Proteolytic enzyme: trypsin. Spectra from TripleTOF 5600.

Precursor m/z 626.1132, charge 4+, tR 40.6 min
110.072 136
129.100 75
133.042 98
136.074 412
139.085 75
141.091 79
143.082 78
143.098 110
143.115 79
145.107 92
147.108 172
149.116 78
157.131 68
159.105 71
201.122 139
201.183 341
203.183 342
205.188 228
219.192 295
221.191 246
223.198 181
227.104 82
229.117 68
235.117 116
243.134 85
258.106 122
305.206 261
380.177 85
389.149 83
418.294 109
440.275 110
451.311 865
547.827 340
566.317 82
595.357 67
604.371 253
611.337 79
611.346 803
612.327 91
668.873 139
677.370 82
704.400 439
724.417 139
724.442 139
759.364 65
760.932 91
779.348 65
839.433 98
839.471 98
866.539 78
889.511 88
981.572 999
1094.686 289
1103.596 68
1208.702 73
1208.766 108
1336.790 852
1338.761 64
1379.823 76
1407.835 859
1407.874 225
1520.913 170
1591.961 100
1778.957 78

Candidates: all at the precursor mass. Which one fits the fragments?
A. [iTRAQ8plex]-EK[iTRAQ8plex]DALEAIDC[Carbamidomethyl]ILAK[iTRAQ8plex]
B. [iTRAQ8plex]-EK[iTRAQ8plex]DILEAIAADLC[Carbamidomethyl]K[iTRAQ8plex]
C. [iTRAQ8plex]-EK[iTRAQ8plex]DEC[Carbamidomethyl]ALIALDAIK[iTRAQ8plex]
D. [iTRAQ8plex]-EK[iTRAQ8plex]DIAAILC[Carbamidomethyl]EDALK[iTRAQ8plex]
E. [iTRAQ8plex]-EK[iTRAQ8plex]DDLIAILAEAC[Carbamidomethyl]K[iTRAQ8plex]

B. How many b and y ions does each candidate match? 5 for A, 16 for B, 4 for C, 8 for D and 5 for E.

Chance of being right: 99%
Identified fragments:
imm. C(cam): 133.042
int. AA: 143.082
int. DI-CO: 201.122
int. DI: 229.117
int. LE: 243.134
int. AAD: 258.106
int. DLC[Carbamidomethyl]: 389.149
y1: 451.311
b4²⁺: 547.827
b5²⁺: 604.371
y2: 611.346
y10²⁺: 704.400
y3: 724.442
y11²⁺: 760.932
y4: 839.471
b2: 866.539
b11²⁺: 889.511
b3: 981.572
b4: 1094.686
b6: 1336.790
b7: 1407.835
b8: 1520.913
b9: 1591.961